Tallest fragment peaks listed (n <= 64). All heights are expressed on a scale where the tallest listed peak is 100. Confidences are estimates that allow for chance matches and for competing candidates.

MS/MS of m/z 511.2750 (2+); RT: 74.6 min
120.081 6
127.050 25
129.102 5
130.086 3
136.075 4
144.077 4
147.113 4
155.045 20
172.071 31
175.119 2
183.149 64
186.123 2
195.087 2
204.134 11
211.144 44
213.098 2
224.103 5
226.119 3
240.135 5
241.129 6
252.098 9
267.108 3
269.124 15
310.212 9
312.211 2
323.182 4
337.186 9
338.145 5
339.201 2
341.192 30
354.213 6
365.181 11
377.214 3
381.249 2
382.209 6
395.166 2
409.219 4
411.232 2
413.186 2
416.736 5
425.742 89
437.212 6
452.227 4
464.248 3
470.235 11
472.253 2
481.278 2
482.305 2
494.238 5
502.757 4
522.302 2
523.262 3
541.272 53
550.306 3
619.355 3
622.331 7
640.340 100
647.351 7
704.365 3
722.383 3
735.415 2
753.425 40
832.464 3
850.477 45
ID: GNPLVAEHGK
Estimated confidence: very strong, 99%
Mods: none; Theoretical neutral mass: 1020.5352 Da; Error: +0.2 ppm; Explained intensity: 88%; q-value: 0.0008; Specificity: one end was not made by the enzyme; Residues the ladder does not order: G1-N2
Annotation: 147.113 is y(1) | 204.134 is y(2) | 341.192 is y(3) | 470.235 is y(4) | 541.272 is y(5) | 640.340 is y(6) | 753.425 is y(7) | 377.214 is y(7)^2+ | 850.477 is y(8) | 425.742 is y(8)^2+ | 172.071 is b(2) | 269.124 is b(3) | 382.209 is b(4) | 481.278 is b(5) | 129.102 is y(1)-H2O | 130.086 is y(1)-NH3 | 186.123 is y(2)-H2O | 323.182 is y(3)-H2O | 452.227 is y(4)-H2O | 523.262 is y(5)-H2O | 622.331 is y(6)-H2O | 735.415 is y(7)-H2O | 832.464 is y(8)-H2O | 416.736 is y(8)-H2O^2+ | 155.045 is b(2)-NH3 | 252.098 is b(3)-NH3 | 365.181 is b(4)-NH3 | 464.248 is b(5)-NH3 | 144.077 is a(2) | 241.129 is a(3) | 354.213 is a(4) | 502.757 is precursor-NH3^2+ | 183.149 is int PL-CO | 195.087 is int HG | 211.144 is int PL | 267.108 is int EH | 310.212 is int PLV | 338.145 is int AEH | 381.249 is int PLVA | 395.166 is int AEHG | 437.212 is int VAEH | 647.351 is int PLVAEH

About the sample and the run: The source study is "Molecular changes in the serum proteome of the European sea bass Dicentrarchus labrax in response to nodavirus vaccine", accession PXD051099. Material from Dicentrarchus labrax was analysed. The sample: material: blood serum. The protease here was trypsin. The data come from Orbitrap Exploris 480.